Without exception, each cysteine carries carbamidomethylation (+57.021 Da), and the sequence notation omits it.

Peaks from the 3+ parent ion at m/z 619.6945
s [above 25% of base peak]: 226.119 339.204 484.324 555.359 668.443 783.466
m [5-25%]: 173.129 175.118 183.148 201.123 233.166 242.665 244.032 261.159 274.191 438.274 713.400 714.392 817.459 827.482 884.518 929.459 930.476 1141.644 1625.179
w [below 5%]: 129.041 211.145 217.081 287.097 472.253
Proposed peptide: IFPQIVAGFTDLAPIVR (almost certain)
PTMs: none; Monoisotopic mass: 1856.0560 Da; Mass error: +3.0 ppm; Intensity explained: 76%; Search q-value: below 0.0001; Protein match: Protein kinase domain-containing protein (SMACR_07848, A0A8S8ZTK9); Organism: Sordaria macrospora; Observed mass: 1856.062 Da; Order not fixed by the main ion series: I1-F2, P3-F9, P14-V16
Peaks accounted for:
* 175.118 = y1
* 484.324 = y4
* 242.665 = y4^2
* 555.359 = y5
* 668.443 = y6
* 783.466 = y7
* 884.518 = y8
* 261.159 = b2
* 233.166 = a2
* 183.148 = internal PI-CO
* 211.145 = internal PI
* 217.081 = internal TD
* 226.119 = internal PQ
* 339.204 = internal PQI

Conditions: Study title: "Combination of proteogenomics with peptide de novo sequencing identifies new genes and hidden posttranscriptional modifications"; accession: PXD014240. Origin (species): Sordaria macrospora. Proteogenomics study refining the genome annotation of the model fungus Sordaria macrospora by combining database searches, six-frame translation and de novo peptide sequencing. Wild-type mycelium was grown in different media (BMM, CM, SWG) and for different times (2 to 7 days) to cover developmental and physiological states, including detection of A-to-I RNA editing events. Conditions of this sample: strain: R19027 (wild type); genotype: wild type; genome: PRJNA391581; material: mycelium; time: 7 days; medium: BMM liquid medium; method: trypsin digestion, pH 8. Proteins were digested with trypsin.